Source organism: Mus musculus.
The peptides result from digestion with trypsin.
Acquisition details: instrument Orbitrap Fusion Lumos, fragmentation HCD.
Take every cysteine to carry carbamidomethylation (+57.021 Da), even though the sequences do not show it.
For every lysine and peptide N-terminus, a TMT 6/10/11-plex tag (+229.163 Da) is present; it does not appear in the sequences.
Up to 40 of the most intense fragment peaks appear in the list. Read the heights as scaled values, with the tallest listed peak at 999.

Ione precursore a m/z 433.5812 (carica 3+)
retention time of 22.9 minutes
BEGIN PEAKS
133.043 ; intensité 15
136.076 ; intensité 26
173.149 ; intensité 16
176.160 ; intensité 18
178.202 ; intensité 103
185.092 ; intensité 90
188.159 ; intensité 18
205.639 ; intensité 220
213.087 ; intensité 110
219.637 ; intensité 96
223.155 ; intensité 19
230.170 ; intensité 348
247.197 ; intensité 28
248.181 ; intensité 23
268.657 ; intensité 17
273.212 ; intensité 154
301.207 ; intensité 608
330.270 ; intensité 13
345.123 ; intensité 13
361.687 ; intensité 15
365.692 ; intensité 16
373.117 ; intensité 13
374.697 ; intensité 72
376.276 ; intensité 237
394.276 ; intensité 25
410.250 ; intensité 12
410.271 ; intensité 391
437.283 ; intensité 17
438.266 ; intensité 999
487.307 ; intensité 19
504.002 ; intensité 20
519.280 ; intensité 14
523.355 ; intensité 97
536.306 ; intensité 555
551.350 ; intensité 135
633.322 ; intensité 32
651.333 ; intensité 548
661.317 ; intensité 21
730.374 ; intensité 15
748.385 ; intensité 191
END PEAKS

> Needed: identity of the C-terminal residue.
Lysine, i.e. K.

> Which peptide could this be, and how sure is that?
AHLPDCK (confidence 99%)

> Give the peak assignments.
immonium C(cam)	133.043
PD-CO internal	185.092
PD internal	213.087
b2 2+	219.637
tag ion	230.170
y2 2+	268.657
a1	273.212
b1	301.207
y4-H2O 2+	365.692
PDC internal	373.117
y4 2+	374.697
y1	376.276
a2	410.271
b2	438.266
y2-NH3	519.280
a3	523.355
y2	536.306
b3	551.350
y3-H2O	633.322
y3	651.333
y4-H2O	730.374
y4	748.385

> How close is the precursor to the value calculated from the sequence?
By calculation the m/z is 433.5812, which means an error of -0.1 ppm.